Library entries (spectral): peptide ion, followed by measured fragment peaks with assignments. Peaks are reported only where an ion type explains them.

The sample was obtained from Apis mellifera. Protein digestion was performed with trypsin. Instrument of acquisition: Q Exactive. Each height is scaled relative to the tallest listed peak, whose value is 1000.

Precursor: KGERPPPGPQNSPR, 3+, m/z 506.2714
ion at 175.119, 342 (y1) | ion at 255.145, 94 (y2-NH3) | ion at 333.190, 68 (b6++) | ion at 343.173, 107 (internal GER)
ion at 473.244, 186 (y4) | ion at 568.319, 134 (b5) | ion at 601.303, 142 (y5) | ion at 666.342, 98 (y12++)
ion at 698.358, 234 (y6) | ion at 755.382, 223 (y7) | ion at 802.416, 81 (b8-NH3) | ion at 819.436, 78 (b8)
ion at 852.430, 162 (y8) | ion at 949.483, 106 (y9) | ion at 1046.547, 138 (y10) | ion at 1388.703, 1000 (y13)
Confidence: near certain

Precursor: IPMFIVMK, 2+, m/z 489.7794
ion at 120.081, 933 (F immonium) | ion at 129.102, 620 (y1-H2O) | ion at 130.086, 325 (y1-NH3) | ion at 147.113, 524 (y1)
ion at 183.149, 265 (a2) | ion at 201.105, 507 (internal PM-CO) | ion at 211.144, 91 (b2) | ion at 229.100, 512 (internal PM)
ion at 233.165, 165 (internal FI-CO) | ion at 251.120, 71 (internal MF-CO) | ion at 261.160, 249 (internal FI) | ion at 278.153, 463 (y2)
ion at 279.115, 193 (internal MF) | ion at 360.227, 241 (internal FIV) | ion at 376.168, 705 (internal PMF) | ion at 377.220, 439 (y3)
ion at 392.198, 331 (internal MFI) | ion at 433.237, 351 (y7++) | ion at 588.319, 293 (internal PMFIV) | ion at 637.372, 920 (y5)
ion at 768.416, 1000 (y6) | ion at 865.464, 222 (y7)
Confidence: near certain